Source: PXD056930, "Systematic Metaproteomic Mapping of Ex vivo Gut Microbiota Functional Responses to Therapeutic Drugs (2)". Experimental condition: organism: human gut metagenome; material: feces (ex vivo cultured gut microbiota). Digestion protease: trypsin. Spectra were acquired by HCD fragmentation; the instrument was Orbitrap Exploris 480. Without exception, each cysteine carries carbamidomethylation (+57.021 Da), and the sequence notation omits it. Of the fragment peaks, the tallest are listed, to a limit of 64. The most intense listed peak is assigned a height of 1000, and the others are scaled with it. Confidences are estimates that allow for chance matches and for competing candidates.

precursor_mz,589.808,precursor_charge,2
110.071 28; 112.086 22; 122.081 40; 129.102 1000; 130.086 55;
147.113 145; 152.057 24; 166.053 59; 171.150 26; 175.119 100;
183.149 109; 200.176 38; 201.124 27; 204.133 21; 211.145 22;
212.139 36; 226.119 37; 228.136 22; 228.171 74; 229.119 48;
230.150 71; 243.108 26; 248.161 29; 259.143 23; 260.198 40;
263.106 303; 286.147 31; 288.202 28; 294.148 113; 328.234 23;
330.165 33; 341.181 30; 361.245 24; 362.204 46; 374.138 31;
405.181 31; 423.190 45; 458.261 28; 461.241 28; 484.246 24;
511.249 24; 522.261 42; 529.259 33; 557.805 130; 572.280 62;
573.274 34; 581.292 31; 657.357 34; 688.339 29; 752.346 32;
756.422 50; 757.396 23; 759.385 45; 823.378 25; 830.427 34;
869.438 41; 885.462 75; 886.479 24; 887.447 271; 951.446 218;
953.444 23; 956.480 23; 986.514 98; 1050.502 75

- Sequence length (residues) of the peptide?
  11 residues long.

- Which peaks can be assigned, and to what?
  {"147.11": "y1 +K", "294.15": "y2 +M[Oxidation]", "423.19": "y3 +E", "522.26": "y4 +V", "752.35": "y6 +TE", "823.38": "y7 +A", "951.45": "y9 +GA", "1050.50": "y10 +V", "228.17": "b2 +KV", "657.36": "b7", "756.42": "b8 +V", "885.46": "b9 +E", "129.10": "y1-H2O", "130.09": "y1-NH3", "230.15": "y2-CH4SO", "405.18": "y3-H2O", "458.26": "y4-CH4SO", "759.39": "y7-CH4SO", "830.43": "y8-CH4SO", "887.45": "y9-CH4SO", "986.51": "y10-CH4SO", "211.15": "b2-NH3", "200.18": "a2", "557.81": "parent-CH4SO^2+", "581.29": "parent-NH3^2+", "228.14": "internal VGA", "330.17": "internal TEV"}

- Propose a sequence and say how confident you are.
  KVGAATEVEM[Oxidation]K
P(correct): 99%

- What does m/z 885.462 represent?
  The ion at m/z 885.462 is b9, corresponding to the first 9 residues (KVGAATEVE), charge 1+.

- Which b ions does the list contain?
  b2, b7, b8 and b9.

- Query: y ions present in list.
  y1, y2, y3, y4, y6, y7, y9 and y10.